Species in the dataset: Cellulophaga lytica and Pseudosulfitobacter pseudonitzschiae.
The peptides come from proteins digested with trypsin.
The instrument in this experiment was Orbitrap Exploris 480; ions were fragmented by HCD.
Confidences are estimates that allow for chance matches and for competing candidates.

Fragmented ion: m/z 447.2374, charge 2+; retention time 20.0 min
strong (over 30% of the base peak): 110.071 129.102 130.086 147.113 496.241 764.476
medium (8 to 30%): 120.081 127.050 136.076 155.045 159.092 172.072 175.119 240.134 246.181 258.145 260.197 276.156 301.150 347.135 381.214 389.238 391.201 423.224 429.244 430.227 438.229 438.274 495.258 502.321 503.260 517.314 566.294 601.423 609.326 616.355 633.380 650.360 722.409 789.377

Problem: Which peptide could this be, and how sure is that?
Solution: GNGYLLEK
Conf.: fairly high

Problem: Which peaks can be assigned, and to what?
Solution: y(1)-H2O 129.102, y(1)-NH3 130.086, Imm-Y 136.076, y(1) 147.113, b(2)-NH3 155.045, b(2) 172.072, y(2)-H2O 258.145, y(2) 276.156, y(3) 389.238, precursor-H2O 2+ 438.229, y(4) 502.321, y(6) 722.409

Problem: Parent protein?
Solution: Putative metal-dependent hydrolase (Celly_2704, F0RAF8, Cellulophaga lytica), residues 161 to 168.

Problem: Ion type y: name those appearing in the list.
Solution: y1, y2, y3, y4 and y6.